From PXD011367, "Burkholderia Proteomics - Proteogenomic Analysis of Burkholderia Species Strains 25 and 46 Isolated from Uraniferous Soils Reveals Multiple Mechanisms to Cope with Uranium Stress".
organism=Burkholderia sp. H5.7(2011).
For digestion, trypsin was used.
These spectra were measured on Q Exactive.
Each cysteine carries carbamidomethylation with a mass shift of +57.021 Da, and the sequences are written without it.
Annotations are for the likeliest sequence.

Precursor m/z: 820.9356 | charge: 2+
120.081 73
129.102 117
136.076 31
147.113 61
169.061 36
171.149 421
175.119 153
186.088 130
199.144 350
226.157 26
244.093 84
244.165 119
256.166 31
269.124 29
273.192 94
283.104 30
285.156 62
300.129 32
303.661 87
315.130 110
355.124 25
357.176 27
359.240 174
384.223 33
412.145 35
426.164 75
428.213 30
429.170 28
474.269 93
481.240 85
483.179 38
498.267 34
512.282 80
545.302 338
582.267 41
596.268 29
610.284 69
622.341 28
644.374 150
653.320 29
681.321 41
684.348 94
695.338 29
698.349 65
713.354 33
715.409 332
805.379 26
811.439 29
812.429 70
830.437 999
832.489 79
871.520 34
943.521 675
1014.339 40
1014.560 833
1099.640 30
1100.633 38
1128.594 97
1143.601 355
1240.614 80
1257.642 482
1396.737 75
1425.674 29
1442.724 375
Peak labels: 175.119 (y1 +R), 359.240 (y3 +AI), 474.269 (y4 +D), 545.302 (y5 +A), 644.374 (y6 +V), 715.409 (y7 +A), 830.437 (y8 +D), 943.521 (y9 +I), 1014.560 (y10 +A), 1143.601 (y11 +E), 1257.642 (y12 +N), 1442.724 (y14 +GQ), 199.144 (b2 +VV), 256.166 (b3 +G), 384.223 (b4 +Q), 498.267 (b5 +N), 698.349 (b7 +EA), 1240.614 (y12-NH3), 684.348 (y13-H2O++), 713.354 (y14-NH3++), 481.240 (b5-NH3), 610.284 (b6-NH3), 681.321 (b7-NH3), 171.149 (a2), 186.088 (internal-GQ), 244.093 (internal-NE), 285.156 (internal-VGQ), 300.129 (internal-GQN), 315.130 (internal-NEA), 357.176 (internal-DAVA), 428.213 (internal-NEAI), 429.170 (internal-GQNE)
Candidate: VVGQNEAIDAVADAIR, 0.99
Modified residues: none
Elemental formula: C69H117N21O25
Calculated mass: 1639.8529 Da
Precursor error: +2.3 ppm
Bonds covered: 13 of 15
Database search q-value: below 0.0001
Residues whose order the peaks leave open: A14-I15